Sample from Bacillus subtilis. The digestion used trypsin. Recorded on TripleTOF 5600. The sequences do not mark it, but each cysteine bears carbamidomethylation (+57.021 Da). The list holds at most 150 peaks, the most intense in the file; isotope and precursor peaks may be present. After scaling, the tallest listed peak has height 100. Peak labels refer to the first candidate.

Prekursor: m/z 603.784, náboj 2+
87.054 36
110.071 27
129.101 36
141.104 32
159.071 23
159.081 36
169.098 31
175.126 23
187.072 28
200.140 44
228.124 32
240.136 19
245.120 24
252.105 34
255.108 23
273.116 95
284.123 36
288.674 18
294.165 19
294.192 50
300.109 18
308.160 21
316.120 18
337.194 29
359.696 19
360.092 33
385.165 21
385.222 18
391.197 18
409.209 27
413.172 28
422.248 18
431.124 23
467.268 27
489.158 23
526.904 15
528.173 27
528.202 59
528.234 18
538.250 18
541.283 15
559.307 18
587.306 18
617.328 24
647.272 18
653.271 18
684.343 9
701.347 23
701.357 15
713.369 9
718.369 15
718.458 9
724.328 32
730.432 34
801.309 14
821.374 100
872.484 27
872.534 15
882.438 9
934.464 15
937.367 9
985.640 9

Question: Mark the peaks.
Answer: y3 +DFK = 409.209; y4 +E = 538.250; y5 +D = 653.271; y6 +A = 724.328; y7 +P = 821.374; y8 +L = 934.464; b3 +TGN = 273.116; y1-H2O = 129.101; y3-H2O = 391.197; b3-H2O = 255.108; a3 = 245.120; PAD internal = 284.123

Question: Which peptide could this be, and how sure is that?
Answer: TGNLPADEDFK
Match probability: 0.99
Alternative assignments: -

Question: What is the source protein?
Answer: ATP synthase subunit alpha (atpA, P37808), residues 478 to 488.

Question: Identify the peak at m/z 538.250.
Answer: Peak at m/z 538.250, assigned y4: the last 4 residues (EDFK), charge 1+.

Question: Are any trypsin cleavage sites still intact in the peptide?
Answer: No, none.